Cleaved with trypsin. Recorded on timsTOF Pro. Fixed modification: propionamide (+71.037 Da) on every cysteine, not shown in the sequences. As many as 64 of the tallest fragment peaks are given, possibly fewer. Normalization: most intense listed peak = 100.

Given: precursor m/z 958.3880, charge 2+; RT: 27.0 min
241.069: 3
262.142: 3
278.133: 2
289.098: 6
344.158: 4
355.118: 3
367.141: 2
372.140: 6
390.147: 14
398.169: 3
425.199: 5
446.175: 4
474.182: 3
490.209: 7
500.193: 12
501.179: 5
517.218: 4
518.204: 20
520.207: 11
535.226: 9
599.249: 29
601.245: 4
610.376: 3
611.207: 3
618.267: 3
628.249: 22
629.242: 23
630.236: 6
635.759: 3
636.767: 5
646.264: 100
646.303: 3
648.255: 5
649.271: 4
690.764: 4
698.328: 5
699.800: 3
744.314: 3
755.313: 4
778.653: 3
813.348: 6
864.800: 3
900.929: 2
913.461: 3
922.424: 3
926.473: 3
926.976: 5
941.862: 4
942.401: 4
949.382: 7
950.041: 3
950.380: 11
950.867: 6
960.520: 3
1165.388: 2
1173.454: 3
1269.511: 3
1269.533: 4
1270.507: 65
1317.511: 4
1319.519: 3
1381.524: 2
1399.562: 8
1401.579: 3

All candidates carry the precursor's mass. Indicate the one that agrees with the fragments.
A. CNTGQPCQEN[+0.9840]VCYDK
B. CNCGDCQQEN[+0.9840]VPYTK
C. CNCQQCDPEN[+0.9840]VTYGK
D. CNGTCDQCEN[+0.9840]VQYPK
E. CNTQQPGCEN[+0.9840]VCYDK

CNTQQPGCEN[+0.9840]VCYDK (E). Matching b and y ions: 9 for A, 1 for B, 2 for C, 1 for D and 15 for E.

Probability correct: 99%
Fragment matches: 262.142 = y2, 425.199 = y3, 599.249 = y4, 698.328 = y5, 813.348 = y6, 942.401 = y7, 1173.454 = y9, 1270.507 = y10, 635.759 = y10^2, 699.800 = y11^2, 289.098 = b2, 390.147 = b3, 518.204 = b4, 646.264 = b5, 1317.511 = b11, 1381.524 = y11-NH3, 755.313 = y12-NH3^2, 372.140 = b3-H2O, 500.193 = b4-H2O, 501.179 = b4-NH3, 628.249 = b5-H2O, 629.242 = b5-NH3, 490.209 = a4, 618.267 = a5, 949.382 = p-H2O^2, 344.158 = NTQ internal